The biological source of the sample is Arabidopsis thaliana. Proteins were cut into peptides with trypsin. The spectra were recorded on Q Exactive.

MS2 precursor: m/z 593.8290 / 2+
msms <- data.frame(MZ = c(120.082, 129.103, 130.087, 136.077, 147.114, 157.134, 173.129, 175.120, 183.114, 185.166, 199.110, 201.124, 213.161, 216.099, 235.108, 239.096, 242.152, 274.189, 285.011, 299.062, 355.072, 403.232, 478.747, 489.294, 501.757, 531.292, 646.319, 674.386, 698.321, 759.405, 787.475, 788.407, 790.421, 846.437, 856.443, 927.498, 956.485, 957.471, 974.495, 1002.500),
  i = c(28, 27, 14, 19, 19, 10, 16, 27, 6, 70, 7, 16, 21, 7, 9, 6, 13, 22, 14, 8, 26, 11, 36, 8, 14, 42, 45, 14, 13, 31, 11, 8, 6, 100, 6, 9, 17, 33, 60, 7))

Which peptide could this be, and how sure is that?
VLQSLDQEVR
Estimated confidence: confident
Lower-ranked matches: none found

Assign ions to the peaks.
internal SL-28 173.13, y1 175.12, internal SL-18 183.11, a2 185.17, internal SL 201.12, b2 213.16, internal QS 216.10, internal LQ 242.15, y2 274.19, y3 403.23, y8-18^2 478.75, y4 531.29, y5 646.32, y6 759.41, y7 846.44, y8-18 956.49, y8-17 957.47, y8 974.50

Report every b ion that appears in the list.
b2.